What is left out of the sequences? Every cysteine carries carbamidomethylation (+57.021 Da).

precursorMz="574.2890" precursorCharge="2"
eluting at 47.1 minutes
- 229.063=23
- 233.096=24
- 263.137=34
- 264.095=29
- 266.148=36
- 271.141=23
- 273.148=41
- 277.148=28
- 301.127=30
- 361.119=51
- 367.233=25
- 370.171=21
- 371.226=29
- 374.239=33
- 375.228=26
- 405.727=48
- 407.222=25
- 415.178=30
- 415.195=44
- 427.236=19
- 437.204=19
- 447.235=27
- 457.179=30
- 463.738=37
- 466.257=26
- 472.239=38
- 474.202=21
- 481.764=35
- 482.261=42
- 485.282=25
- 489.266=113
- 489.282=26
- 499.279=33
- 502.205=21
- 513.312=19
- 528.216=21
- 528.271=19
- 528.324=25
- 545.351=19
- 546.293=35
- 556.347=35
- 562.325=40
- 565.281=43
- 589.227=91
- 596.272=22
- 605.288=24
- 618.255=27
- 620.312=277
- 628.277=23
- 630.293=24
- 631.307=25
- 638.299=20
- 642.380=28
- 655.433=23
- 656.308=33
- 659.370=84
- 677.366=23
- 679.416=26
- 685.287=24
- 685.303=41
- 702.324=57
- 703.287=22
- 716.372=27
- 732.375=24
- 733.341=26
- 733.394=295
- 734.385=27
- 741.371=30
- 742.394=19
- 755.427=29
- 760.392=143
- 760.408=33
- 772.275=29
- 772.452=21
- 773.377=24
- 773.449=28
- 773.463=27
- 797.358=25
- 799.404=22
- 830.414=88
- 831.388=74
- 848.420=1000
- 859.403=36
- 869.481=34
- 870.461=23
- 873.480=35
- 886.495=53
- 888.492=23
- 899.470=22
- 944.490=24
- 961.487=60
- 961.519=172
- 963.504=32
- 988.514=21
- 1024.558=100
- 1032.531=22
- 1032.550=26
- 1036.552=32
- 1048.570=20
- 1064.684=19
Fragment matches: 361.119 int MND | 375.228 y3+ | 415.178 b4+ | 472.239 y4-NH3+ | 474.202 int DLMN | 489.266 y4+ | 528.271 b5+ | 565.281 precursor-H2O++ | 620.312 y5+ | 716.372 y6-NH3+ | 733.394 y6+ | 830.414 y7-H2O+ | 831.388 y7-NH3+ | 848.420 y7+ | 944.490 y8-NH3+ | 961.487 y8+ | 1032.531 y9+
Possible peptides:
1. N[+0.9840]AIDLMNDLK (confidence 0.98)
Formula: C48H82N12O18S; Monoisotopic mass: 1146.5591 Da; Precursor error: +3.8 ppm; Bonds covered: 7 of 9; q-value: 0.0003; From protein: Peptidase M12A domain-containing protein (D1632_10425, A0A3M7LB54); Residues: 263-272; Species: Chryseobacterium nematophagum

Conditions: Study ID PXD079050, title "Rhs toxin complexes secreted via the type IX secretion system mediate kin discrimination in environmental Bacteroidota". The sample comes from Chryseobacterium nematophagum. Conditions of this sample: material: culture supernatant (secreted proteins); genotype: wild type; time: overnight culture; extract: TCA precipitation. Proteins were cut into peptides with trypsin. Mass spectrometer used: timsTOF HT.